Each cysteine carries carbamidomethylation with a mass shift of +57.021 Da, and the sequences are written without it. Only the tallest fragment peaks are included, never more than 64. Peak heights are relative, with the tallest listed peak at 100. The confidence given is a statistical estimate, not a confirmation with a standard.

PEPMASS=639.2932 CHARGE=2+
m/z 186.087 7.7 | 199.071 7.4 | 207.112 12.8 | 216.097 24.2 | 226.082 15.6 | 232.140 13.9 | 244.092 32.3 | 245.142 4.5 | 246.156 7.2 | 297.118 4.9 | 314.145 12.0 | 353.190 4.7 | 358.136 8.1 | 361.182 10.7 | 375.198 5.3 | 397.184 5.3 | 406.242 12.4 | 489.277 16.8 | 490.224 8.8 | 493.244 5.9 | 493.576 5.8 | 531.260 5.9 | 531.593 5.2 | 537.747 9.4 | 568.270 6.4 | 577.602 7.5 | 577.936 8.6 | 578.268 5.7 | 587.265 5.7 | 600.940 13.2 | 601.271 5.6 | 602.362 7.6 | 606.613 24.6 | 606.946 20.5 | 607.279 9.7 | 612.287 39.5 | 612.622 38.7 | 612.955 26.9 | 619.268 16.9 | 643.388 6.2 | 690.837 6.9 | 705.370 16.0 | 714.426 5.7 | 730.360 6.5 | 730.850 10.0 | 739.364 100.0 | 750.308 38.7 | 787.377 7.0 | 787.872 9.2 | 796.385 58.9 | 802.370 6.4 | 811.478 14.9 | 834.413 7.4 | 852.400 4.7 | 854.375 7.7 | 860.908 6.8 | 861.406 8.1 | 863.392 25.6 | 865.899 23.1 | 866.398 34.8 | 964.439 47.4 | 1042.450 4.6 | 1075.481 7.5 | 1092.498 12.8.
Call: NAQTLMEDEAR
Estimated confidence: 0.99
Other candidates: none
Modifications: none
Precursor error: +0.1 ppm
Explained intensity: 22%
Bond coverage: 8 of 10
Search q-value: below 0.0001
Taxon: Chaetomium thermophilum
Neutral mass: 1276.572 Da
Assignments: 964.439 is y8, 750.308 is y6, 863.392 is y7, 619.268 is y5, 1092.498 is y9, 314.145 is b3, 537.747 is y9-H2O²⁺, 490.224 is y4, 186.087 is b2, 1075.481 is y9-NH3, 246.156 is y2, 397.184 is b4-H2O, 375.198 is y3, 297.118 is b3-NH3

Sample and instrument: Organism(s): Thermochaetoides thermophila. Sample details: material: purified mitochondrial complex I. Cleavage enzyme: trypsin. Peptides were fragmented with HCD and the spectra were recorded on Orbitrap Fusion Lumos.